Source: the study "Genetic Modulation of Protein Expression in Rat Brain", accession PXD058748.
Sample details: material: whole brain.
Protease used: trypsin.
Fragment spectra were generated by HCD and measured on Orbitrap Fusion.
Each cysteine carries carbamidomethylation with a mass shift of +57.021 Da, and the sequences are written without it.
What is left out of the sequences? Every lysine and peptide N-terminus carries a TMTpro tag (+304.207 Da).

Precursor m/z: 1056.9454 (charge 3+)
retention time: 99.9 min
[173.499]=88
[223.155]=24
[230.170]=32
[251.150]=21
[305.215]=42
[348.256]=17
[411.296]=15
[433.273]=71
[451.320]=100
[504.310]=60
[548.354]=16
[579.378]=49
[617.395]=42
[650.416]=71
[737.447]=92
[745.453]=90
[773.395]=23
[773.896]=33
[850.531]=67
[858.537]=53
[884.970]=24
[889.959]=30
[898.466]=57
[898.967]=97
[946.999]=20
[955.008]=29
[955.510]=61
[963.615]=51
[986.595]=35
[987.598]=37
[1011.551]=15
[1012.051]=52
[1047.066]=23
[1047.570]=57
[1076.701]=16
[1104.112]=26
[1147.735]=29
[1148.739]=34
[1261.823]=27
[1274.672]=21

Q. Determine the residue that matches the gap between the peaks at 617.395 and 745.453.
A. The spacing comes out at 128.058. That corresponds to glutamine (Q), residue mass 128.059.

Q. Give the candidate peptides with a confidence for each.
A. QALQLQGDDANSLHLLALLLSAQK 0.99

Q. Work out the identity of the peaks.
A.
y1	451.320
b14++ isotope	898.967
y4	737.447
b4	745.453
b1	433.273
y3	650.416
y5	850.531
b15++ isotope	955.510
b2	504.310
b14++	898.466
b17++ isotope	1047.570
b5	858.537
y6	963.615
y2	579.378
cleaved tag	305.215
b3	617.395
b6 isotope	987.598
b6	986.595
y8 isotope	1148.739
b14-NH3++	889.959
b15++	955.008
y8	1147.735
LH-CO internal	223.155
b17++	1047.066
LH internal	251.150
y7	1076.701
LLAL internal	411.296
b16++	1011.551